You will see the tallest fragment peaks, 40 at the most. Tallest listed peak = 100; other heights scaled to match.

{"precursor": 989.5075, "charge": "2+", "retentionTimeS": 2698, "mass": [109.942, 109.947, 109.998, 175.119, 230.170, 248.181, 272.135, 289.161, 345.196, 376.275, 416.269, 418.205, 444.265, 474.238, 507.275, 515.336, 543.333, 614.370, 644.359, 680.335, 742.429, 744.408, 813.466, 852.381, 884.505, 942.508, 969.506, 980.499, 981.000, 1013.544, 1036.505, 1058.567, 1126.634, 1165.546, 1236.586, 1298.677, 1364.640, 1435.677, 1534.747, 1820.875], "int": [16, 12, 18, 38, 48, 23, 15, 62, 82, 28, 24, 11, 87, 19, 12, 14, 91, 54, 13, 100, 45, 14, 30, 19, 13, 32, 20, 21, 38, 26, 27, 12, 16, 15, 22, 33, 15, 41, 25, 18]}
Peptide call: [TMT6plex]-DVVAQAEALGDYVENR (confidence 0.99)
Mods: a TMT 6/10/11-plex tag on the N-terminus; Molecular formula: C82[13C]4H137N22[15N]O30; Calculated monoisotopic mass: 1977.0006 Da; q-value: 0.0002; Protein match: HAMP domain-containing protein (E8L03_16160, A0ABX6NL67); Position in protein: 413-428; Precursor neutral mass: 1977.000 Da
Peak labels: y1 at 175.119, intact tag at 230.170, y2-NH3 at 272.135, y2 at 289.161, b1 at 345.196, a2 at 416.269, y3 at 418.205, b2 at 444.265, a3 at 515.336, b3 at 543.333, b4 at 614.370, y5 at 680.335, b5 at 742.429, b6 at 813.466, y7 at 852.381, b7 at 942.508, precursor-H2O++ at 980.499, precursor-NH3++ at 981.000, b8 at 1013.544, y9 at 1036.505, b9 at 1126.634, y10 at 1165.546, y11 at 1236.586, b11 at 1298.677, y12 at 1364.640, y13 at 1435.677, y14 at 1534.747

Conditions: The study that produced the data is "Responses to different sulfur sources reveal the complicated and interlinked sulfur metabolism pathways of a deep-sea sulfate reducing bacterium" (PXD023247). Species: Oceanidesulfovibrio marinus. The sample: run type: fraction series; strain: CS1; material: cells. For digestion, trypsin was used. Instrument and fragmentation method: Q Exactive Plus, HCD.